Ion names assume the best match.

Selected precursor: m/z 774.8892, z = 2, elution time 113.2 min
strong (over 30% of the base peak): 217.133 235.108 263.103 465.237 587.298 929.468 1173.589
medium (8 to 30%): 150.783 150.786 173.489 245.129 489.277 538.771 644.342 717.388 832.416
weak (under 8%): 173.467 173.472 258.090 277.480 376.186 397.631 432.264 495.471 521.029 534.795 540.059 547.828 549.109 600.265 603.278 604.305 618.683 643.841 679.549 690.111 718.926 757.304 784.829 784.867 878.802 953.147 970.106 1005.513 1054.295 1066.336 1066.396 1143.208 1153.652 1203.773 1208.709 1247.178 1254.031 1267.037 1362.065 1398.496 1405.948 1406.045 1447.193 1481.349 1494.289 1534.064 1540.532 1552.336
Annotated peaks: 489.277 is y4, 604.305 is y5, 717.388 is y6, 832.416 is y7, 929.468 is y8, 465.237 is y8++, 538.771 is y9++, 1173.589 is y10, 587.298 is y10++, 643.841 is y11++, 263.103 is b2, 376.186 is b3, 235.108 is a2, 217.133 is internal PF-CO, 245.129 is internal PF, 644.342 is y11++ iso1
Suggested sequence: DFLPFPDLDQSVR - 99%
Calculated monoisotopic mass: 1547.7620 Da
Bonds covered: 8 of 12
Protein match: Carbonic anhydrase (E9NQ93)
Protein positions: 120-132
Organism: Chlamydomonas reinhardtii
Neutral mass: 1547.764 Da

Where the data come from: Origin (species): Chlamydomonas reinhardtii. Experimental condition: material: soluble secretome of mating gametes; extract: SDS-PAGE gel slice, tryptic digest. Cleavage enzyme: trypsin. The peptides were measured on Orbitrap Fusion.